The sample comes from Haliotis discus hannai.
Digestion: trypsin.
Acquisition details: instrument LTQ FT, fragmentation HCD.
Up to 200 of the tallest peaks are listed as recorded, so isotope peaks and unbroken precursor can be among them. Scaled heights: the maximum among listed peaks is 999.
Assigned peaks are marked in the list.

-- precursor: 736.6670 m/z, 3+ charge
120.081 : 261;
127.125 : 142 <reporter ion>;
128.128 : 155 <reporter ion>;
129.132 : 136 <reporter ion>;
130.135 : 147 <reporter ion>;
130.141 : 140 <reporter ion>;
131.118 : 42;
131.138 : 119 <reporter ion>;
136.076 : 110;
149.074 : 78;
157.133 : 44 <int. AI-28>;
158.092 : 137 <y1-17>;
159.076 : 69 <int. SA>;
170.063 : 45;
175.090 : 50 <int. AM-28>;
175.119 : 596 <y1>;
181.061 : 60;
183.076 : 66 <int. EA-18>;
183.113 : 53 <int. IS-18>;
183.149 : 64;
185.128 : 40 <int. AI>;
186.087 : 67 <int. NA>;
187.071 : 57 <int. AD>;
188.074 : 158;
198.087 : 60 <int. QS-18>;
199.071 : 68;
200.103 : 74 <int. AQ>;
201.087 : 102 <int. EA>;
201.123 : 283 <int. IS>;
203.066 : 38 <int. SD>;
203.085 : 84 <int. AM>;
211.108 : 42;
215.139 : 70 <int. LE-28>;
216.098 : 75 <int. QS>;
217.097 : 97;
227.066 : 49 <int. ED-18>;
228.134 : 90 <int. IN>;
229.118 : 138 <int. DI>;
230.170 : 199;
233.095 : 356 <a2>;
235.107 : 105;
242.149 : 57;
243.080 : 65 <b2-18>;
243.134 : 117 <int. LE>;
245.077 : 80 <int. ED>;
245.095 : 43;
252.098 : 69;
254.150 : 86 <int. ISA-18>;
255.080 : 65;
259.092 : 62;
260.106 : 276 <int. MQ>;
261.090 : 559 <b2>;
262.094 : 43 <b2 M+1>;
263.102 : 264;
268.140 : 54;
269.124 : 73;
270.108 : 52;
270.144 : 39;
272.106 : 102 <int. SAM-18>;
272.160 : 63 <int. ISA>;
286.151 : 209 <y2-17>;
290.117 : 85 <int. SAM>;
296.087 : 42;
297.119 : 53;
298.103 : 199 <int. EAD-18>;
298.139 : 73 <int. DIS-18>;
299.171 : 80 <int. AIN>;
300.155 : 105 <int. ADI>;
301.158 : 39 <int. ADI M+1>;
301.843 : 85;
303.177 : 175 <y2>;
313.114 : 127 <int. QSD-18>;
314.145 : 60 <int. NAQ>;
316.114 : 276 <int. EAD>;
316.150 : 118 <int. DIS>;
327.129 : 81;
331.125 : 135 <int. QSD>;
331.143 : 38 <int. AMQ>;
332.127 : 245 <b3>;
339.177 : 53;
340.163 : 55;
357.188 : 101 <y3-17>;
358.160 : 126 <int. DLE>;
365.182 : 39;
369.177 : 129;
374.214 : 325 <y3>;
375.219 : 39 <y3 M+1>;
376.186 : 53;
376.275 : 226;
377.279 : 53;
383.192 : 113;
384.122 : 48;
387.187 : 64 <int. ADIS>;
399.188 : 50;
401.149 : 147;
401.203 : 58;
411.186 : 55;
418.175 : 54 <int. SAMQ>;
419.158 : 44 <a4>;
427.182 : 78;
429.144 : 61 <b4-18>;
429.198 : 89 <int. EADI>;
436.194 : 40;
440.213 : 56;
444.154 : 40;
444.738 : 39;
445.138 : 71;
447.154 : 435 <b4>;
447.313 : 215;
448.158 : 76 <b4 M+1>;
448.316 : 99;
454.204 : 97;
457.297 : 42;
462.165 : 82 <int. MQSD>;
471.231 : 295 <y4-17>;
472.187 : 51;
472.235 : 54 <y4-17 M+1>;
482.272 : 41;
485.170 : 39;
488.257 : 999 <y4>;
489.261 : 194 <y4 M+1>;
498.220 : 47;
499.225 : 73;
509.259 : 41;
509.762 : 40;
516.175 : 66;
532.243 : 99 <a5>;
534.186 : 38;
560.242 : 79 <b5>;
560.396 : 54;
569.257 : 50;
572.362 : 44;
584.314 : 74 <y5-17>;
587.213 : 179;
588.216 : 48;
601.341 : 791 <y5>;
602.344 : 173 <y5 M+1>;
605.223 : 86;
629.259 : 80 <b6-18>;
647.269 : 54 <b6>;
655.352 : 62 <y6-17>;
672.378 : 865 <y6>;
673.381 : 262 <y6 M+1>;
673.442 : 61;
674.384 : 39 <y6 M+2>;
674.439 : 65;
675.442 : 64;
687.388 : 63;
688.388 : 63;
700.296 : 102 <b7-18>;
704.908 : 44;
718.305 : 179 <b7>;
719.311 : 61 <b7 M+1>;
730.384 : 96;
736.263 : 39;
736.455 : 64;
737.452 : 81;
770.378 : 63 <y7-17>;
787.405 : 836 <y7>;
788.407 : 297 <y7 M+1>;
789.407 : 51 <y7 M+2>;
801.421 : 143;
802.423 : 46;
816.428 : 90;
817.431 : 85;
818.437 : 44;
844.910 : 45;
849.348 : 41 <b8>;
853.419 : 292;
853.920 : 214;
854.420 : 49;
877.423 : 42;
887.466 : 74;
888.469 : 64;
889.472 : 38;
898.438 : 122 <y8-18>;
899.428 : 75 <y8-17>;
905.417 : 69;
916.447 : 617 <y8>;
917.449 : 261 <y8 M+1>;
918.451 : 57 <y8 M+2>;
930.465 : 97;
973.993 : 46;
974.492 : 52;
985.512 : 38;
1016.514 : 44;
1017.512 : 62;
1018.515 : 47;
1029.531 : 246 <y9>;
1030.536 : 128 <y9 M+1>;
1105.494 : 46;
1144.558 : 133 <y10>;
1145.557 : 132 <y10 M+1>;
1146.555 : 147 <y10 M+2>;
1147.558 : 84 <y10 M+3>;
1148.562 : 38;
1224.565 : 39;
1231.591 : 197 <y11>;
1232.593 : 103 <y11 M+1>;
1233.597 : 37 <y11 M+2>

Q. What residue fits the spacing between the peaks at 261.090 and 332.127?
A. Spacing 71.037 -> alanine (A), residue mass 71.037.

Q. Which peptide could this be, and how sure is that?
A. MEADISAMQSDLEDAINAQR
Estimated confidence: 99%
Lower-ranked matches: none close

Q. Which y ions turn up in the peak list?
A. y1, y2, y3, y4, y5, y6, y7, y8, y9, y10 and y11.

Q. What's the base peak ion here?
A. m/z 488.257 is assigned as y4, that is, the last 4 residues (NAQR), charge 1+.

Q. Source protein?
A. Paramyosin (A0A286QYA2), residues 653 to 672.

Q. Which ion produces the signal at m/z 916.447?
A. m/z 916.447 is due to y8, that is, the last 8 residues (EDAINAQR), charge 1+.